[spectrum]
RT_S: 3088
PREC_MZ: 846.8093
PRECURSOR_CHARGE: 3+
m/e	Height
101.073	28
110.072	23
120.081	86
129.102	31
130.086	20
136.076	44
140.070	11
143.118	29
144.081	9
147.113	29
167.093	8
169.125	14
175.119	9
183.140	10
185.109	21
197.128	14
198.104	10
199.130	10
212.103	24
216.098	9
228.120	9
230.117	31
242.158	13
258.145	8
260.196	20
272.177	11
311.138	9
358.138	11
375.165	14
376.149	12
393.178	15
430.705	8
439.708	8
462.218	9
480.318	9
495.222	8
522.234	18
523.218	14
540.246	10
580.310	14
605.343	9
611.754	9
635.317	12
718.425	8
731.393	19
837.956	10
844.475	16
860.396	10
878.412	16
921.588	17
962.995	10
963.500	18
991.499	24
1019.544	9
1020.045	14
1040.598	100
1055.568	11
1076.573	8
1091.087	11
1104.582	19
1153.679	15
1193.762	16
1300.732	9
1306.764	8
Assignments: 147.113 [y1 +K] | 260.196 [y2 +L] | 921.588 [y9] | 1306.764 [y13] | 878.412 [b7] | 439.708 [b7^2+] | 991.499 [b8 +L] | 1104.582 [b9 +I] | 962.995 [b17^2+] | 1019.544 [b18^2+ +I] | 129.102 [y1-18] | 130.086 [y1-17] | 144.081 [b2-17^2+] | 860.396 [b7-18] | 430.705 [b7-18^2+] | 963.500 [a8] | 110.072 [immonium H] | 120.081 [immonium F] | 1020.045 [b18^2+ iso1]
Hits:
1) RFEFPNSLIQSQAVGHLIAAVLK: 0.90
Mods: none | Error: -2.3 ppm | Explained intensity: 35% | Backbone bonds with an ion: 9 of 22 | Neutral mass: 2537.406 Da | Residues the ladder does not order: R1-S7, S11-V14, G15-L17, A19-V21

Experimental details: The sample was taken from Homo sapiens. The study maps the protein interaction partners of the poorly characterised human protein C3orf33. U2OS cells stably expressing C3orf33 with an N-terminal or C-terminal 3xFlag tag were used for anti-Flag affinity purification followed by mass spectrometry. Conditions of this sample: strain: U2OS; material: cells; genotype: stable expression of 3xFlag-tagged C3orf33; treatment: anti-Flag affinity purification; medium: DMEM high glucose with 10% FBS; extract: anti-Flag bead eluate (3xFlag peptide competition). The proteins had been digested by trypsin. The instrument in this experiment was Q Exactive.